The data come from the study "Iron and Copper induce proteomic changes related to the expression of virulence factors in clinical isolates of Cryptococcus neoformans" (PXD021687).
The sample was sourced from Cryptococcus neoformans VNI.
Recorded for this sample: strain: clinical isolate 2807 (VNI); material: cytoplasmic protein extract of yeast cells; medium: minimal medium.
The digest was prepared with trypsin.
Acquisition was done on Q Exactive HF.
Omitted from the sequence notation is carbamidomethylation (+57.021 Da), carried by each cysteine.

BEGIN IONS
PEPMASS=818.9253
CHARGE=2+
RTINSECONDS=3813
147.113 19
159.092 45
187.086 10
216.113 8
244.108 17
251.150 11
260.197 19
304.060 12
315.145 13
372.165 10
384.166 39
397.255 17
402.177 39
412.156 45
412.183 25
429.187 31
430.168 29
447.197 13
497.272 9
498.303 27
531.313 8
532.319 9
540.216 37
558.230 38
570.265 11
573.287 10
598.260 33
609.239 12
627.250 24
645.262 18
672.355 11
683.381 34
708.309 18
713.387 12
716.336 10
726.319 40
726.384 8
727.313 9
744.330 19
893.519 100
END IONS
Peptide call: EGGWQSVPIGQTHLK (confidence 99%)
Chemical formula: C73H113N21O22
Theoretical neutral mass: 1635.8369 Da
Error: -0.5 ppm
Matched intensity: 74%
Bond coverage: 9 of 14
Precursor neutral mass: 1635.836 Da
Order taken from the database: E1-W4, P8-I9, G10-Q11
Peak assignments: 147.113 (y1) | 159.092 (immonium W) | 216.113 (internal GW-CO) | 244.108 (internal GW) | 251.150 (internal HL) | 260.197 (y2) | 315.145 (internal WQ) | 372.165 (internal GWQ) | 397.255 (y3) | 402.177 (a4) | 412.156 (b4-H2O) | 429.187 (internal GGWQ) | 430.168 (b4) | 497.272 (internal PIGQT) | 498.303 (y4) | 531.313 (y10-H2O^2) | 540.216 (b5-H2O) | 558.230 (b5) | 627.250 (b6-H2O) | 645.262 (b6) | 683.381 (y6) | 716.336 (a7) | 726.319 (b7-H2O) | 744.330 (b7) | 893.519 (y8)